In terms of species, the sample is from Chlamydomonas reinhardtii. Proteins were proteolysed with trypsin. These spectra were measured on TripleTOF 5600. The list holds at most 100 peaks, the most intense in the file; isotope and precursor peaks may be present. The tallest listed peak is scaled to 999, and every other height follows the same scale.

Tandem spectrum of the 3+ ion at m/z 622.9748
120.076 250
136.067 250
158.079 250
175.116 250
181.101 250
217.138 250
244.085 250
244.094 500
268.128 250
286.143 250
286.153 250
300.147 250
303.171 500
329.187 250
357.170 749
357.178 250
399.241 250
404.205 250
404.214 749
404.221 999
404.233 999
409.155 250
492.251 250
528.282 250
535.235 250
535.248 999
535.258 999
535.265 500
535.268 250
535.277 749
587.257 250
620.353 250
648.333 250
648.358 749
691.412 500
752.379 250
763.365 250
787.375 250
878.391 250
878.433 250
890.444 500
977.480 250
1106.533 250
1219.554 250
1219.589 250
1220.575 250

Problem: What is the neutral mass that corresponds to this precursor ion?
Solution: 1865.903 Da; that is (m/z − 1.00728) times 3.

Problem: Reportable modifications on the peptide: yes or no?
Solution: No modifications to list.

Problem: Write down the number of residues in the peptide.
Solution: The peptide is 17 residues long.

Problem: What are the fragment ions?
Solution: 175.12 -> y1 +R; 404.22 -> y4 +TAG; 535.27 -> y5 +M; 648.36 -> y6 +L; 763.37 -> y7 +D; 878.39 -> y8 +D; 977.48 -> y9 +V; 1106.53 -> y10 +E; 244.09 -> b3 +ADG; 357.18 -> b4 +L; 890.44 -> b8; 1219.55 -> b11 +VDD; 286.15 -> y3-NH3; 286.14 -> internal-DGL

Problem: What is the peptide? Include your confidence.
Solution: ADGLIYQEVDDLMTAGR
Est. probability: 0.99

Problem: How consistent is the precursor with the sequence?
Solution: The expected m/z is 622.9683, making the error +10.5 ppm.